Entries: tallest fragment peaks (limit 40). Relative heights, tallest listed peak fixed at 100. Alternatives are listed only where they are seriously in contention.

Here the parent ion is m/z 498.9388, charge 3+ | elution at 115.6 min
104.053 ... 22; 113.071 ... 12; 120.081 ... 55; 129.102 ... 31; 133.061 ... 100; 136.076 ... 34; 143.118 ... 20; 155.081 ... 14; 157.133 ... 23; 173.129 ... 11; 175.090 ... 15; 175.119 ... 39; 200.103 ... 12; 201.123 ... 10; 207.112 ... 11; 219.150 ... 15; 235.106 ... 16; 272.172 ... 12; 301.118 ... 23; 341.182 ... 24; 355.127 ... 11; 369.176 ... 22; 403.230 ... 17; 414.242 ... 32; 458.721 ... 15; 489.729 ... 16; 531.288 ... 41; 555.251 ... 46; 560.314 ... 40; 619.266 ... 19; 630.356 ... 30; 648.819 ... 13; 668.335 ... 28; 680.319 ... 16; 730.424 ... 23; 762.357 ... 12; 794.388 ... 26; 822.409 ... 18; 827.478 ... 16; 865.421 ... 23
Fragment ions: 175.12 [y1] | 560.31 [y5] | 730.42 [y7] | 827.48 [y8] | 414.24 [y8 2+] | 555.25 [b5] | 668.34 [b6] | 822.41 [b8]
Interpretation: GREPDLPGISQAVR (very likely)
Modified residues: none
Elemental formula: C63H107N21O21
Error: -0.3 ppm
Bonds covered: 6 of 13
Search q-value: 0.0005
Precursor neutral mass: 1493.795 Da

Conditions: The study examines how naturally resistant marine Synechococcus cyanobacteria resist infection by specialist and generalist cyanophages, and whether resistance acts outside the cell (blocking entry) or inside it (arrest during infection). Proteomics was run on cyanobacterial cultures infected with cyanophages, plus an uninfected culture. Proteolysis: trypsin. Spectra from Q Exactive, fragmentation method HCD.